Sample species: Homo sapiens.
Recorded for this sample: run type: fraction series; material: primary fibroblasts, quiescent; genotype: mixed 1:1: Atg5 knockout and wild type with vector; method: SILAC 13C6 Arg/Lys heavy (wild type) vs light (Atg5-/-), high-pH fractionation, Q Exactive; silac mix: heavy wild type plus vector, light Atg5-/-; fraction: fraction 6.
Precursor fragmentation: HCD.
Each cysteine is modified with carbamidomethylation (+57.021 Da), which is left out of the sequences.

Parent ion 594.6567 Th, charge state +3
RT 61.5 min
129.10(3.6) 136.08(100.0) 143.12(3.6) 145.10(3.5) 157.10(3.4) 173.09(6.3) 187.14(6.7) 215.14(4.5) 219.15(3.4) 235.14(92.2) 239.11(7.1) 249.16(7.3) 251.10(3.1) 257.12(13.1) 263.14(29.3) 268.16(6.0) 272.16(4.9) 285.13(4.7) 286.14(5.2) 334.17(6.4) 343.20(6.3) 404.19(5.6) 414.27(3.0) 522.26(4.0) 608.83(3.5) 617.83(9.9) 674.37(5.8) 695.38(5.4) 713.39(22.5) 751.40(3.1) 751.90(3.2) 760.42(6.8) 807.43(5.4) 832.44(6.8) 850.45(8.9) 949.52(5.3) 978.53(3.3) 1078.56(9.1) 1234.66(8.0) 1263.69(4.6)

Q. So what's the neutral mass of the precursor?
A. The expression (m/z − 1.00728) × 3 evaluates to 1780.948 Da.

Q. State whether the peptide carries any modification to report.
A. No modification to report.

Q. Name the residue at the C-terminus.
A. It is threonine (T).

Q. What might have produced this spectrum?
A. {"YVATLGVEVHPLVFHT": "99%"}

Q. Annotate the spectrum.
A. 129.10 -> int. GV-CO; 136.08 -> imm Y; 145.10 -> int. AT-CO; 157.10 -> int. GV; 173.09 -> int. AT; 187.14 -> int. TL-CO; 215.14 -> int. TL; 235.14 -> a2+; 239.11 -> y2-H2O+; 257.12 -> y2+; 263.14 -> b2+; 272.16 -> int. VAT; 285.13 -> int. FH; 286.14 -> int. GVE; 334.17 -> b3+; 343.20 -> int. ATLG; 404.19 -> y3+; 608.83 -> y11-H2O++; 617.83 -> y11++; 674.37 -> y12++; 695.38 -> y6-H2O+; 713.39 -> y6+; 751.40 -> y14-H2O++; 751.90 -> y14-H2O++ 13C; 760.42 -> y14++; 832.44 -> y7-H2O+; 850.45 -> y7+; 949.52 -> y8+; 1078.56 -> y9+; 1234.66 -> y11+

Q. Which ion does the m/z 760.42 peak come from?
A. The annotation at m/z 760.42 is y14++, which stands for the last 14 residues (ATLGVEVHPLVFHT), charge 2+.

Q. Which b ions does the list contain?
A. b2 and b3.

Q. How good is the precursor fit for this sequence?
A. Referenced to the computed m/z of 594.6577, the error is -1.6 ppm.